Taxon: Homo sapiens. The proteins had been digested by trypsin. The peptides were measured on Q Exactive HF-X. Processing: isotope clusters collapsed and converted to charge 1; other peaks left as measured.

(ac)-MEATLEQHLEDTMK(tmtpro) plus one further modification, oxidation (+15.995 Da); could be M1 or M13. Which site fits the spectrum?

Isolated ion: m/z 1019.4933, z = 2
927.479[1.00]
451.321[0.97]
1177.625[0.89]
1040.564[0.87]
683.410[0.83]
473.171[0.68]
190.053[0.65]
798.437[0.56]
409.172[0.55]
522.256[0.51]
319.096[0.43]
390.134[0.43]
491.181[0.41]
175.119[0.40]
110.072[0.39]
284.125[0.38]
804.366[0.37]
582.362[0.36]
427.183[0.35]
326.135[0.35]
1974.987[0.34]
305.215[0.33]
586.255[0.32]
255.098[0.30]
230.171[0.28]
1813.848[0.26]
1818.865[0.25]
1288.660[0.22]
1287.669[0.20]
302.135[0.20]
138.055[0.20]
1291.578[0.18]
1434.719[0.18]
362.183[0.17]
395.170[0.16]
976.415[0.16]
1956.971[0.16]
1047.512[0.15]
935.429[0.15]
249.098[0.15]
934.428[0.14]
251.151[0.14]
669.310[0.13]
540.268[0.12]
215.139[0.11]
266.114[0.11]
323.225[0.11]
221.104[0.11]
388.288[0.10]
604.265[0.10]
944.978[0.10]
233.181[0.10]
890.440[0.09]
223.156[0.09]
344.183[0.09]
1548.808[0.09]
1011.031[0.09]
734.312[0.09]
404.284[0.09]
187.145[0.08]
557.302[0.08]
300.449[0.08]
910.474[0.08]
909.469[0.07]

Evidence: y5 at 927.479, y6 at 1040.564 and y7 at 1177.625. Fits M1. Does not fit M13. It sits on M1: (ac)-M(ox)EATLEQHLEDTMK(tmtpro).

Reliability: 99%
Annotation: y5 at 927.479, y1 at 451.321, y7 at 1177.625, y6 at 1040.564, y3 at 683.410, b4-18 at 473.171, b1 at 190.053, y4 at 798.437, b2 at 319.096, b3 at 390.134, b4 at 491.181, H immonium at 110.072, internal-EAT-18 at 284.125, y2 at 582.362, b4-64 at 427.183, b3-64 at 326.135, whole tag at 305.215, b5-18 at 586.255, b2-64 at 255.098, y8-17 at 1288.660, y8-18 at 1287.669, internal-EAT at 302.135, b11-64 at 1291.578, y9 at 1434.719, internal-EQH at 395.170, b9-64 at 1047.512, b8-64 iso1 at 935.429, b8-64 at 934.428, internal-HL at 251.151, b6-64 at 669.310, b5-64 at 540.268, internal-TL at 215.139, b5 at 604.265, internal-HL-28 at 223.156, internal-TLE at 344.183, internal-TL-28 at 187.145, y5-18 iso1 at 910.474, y5-18 at 909.469